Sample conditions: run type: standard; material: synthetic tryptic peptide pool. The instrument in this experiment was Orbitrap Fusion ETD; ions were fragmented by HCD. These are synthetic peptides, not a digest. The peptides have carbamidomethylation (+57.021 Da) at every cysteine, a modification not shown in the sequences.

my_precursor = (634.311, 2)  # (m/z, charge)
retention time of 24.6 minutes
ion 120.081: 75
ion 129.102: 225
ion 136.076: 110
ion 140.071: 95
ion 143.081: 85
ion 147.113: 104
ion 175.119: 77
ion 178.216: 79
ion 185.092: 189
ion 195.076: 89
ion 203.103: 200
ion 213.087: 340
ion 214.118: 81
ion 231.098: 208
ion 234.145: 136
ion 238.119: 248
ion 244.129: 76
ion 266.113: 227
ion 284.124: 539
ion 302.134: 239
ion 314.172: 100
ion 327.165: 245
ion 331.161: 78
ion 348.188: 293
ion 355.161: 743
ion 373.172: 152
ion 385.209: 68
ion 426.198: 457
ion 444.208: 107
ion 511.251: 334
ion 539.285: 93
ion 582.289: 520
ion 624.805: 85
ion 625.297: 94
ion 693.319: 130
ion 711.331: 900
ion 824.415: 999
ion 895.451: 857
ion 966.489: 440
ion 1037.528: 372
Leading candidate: ETAAALEAYNSK
Certainty: near certain
Formula: C54H86N14O21
Intensity explained: 86%
Bonds covered: 10 of 11
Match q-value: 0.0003
Precursor neutral mass: 1266.607 Da
Cleavage: one end was not made by the enzyme
Residues whose order the peaks leave open: E1-T2
What each peak is:
129.102: y1-H2O
136.076: Imm-Y
143.081: internal AA
147.113: y1
203.103: a2
213.087: b2-H2O
214.118: internal AAA
231.098: b2
234.145: y2
244.129: internal TAA
284.124: b3-H2O
302.134: b3
314.172: internal ALE
331.161: y3-NH3
348.188: y3
355.161: b4-H2O
373.172: b4
385.209: internal AALE
426.198: b5-H2O
444.208: b5
511.251: y4
539.285: b6-H2O
582.289: y5
693.319: y6-H2O
711.331: y6
824.415: y7
895.451: y8
966.489: y9
1037.528: y10